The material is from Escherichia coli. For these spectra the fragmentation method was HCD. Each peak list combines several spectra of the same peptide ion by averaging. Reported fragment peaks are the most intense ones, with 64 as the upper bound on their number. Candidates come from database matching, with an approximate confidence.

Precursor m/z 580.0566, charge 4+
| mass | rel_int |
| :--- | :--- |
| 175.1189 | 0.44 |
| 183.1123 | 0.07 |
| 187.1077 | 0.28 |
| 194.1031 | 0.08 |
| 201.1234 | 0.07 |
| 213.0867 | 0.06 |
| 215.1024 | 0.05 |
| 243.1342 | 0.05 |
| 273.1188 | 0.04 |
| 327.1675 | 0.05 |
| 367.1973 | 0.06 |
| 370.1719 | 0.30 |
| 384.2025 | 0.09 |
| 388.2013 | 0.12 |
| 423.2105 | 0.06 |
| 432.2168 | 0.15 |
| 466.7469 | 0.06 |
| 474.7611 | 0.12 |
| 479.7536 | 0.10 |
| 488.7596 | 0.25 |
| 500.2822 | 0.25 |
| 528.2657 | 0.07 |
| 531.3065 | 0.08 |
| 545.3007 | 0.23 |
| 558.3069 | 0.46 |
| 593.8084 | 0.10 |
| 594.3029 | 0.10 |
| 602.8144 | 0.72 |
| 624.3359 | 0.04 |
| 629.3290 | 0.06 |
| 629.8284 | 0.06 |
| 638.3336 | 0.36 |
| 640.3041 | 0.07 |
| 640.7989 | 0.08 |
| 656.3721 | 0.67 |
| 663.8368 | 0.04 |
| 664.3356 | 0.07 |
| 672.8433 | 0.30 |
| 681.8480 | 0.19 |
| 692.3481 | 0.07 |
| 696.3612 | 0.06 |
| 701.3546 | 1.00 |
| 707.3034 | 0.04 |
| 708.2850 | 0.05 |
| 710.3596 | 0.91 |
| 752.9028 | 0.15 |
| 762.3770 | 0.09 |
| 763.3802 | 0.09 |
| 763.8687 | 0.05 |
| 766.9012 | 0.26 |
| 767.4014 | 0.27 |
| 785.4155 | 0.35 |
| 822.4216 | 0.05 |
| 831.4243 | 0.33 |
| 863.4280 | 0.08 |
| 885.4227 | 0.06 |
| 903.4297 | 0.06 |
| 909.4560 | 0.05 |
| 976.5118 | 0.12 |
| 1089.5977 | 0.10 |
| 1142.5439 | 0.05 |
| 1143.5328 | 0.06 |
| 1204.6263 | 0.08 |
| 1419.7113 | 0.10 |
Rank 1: WANRPHTLIDASGLEVGLPDR
Estimated probability: 99%
Modifications: none
Monoisotopic mass: 2316.1975 Da
Share of listed intensity explained: 77%
Bond coverage: 14 of 20
Order not fixed by the main ion series: W1-R4, P5-H6, V16-G17, P19-D20
Fragment assignments:
mz,ion
175.12,y1+
194.10,y3++
213.09,internal-PD
243.13,internal-LE
273.12,y2-NH3+
370.17,y3-NH3+
384.20,y7-H2O++
423.21,b7-H2O++
432.22,b7++
479.75,b8-H2O++
488.76,b8++
500.28,y4+
528.27,b4+
545.30,b9++
593.81,b10-H2O++
594.30,b10-NH3++
602.81,b10++
629.33,b11-H2O++
629.83,b11-H2O++ iso1
638.33,b11++
656.37,y6+
672.84,b12-H2O++
681.85,b12++
701.35,b13-H2O++
710.36,b13++
762.38,b6+
766.90,b14++
767.40,y7-H2O+
785.42,y7+
822.42,b15-H2O++
831.42,b15++
863.43,b7+
976.51,b8+
1089.60,b9+
1204.63,b10+
1419.71,b13+